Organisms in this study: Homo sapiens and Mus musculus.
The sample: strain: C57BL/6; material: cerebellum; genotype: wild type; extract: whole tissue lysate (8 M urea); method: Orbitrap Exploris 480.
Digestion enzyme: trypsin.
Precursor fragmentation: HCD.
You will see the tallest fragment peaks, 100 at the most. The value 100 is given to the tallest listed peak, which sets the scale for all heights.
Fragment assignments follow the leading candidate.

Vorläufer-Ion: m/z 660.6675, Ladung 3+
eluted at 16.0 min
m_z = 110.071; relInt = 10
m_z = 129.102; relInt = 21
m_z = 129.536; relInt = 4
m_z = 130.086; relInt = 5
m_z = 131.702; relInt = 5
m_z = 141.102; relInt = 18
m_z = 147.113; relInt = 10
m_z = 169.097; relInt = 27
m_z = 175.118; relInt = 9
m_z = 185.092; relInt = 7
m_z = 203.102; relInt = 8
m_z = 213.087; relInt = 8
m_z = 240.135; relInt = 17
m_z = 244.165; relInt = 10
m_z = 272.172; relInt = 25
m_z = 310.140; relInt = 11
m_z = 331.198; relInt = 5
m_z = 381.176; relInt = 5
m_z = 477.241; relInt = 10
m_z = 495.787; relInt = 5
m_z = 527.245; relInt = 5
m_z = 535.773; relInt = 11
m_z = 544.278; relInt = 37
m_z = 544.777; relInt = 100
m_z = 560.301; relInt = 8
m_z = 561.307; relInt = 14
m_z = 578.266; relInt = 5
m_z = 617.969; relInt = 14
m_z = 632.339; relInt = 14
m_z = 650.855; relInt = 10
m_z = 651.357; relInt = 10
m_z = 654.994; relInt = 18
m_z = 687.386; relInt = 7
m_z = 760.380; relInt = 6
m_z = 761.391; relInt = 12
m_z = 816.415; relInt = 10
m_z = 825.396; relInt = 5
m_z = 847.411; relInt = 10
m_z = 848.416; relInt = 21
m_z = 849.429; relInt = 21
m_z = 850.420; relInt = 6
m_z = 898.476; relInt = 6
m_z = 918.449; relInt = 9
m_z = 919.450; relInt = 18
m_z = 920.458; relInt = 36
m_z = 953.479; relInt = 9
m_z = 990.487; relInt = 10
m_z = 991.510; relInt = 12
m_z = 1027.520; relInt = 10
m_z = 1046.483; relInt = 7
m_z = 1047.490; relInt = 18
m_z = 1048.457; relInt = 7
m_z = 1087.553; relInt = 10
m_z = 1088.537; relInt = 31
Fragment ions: 147.113 is y1 | 331.198 is y3 | 687.386 is y6 | 816.415 is y7 | 953.479 is y8 | 477.241 is y8++ | 898.476 is b10 | 1027.520 is b11 | 825.396 is b16++ | 129.102 is y1-H2O | 130.086 is y1-NH3 | 654.994 is p-NH3+++ | 110.071 is imm H
Possible peptides:
1. RPASVSSAAAEHEAREPSK	0.90
Modified residues: none
Explained intensity: 17%
Bonds covered: 6 of 18
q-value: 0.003
Protein: Interferon regulatory factor 2-binding protein 2 (Irf2bp2, E9Q1P8)
Residues: 223-241
Neutral mass: 1978.981 Da
Stretches of unproven order: R1-A10, A14-E16, P17-S18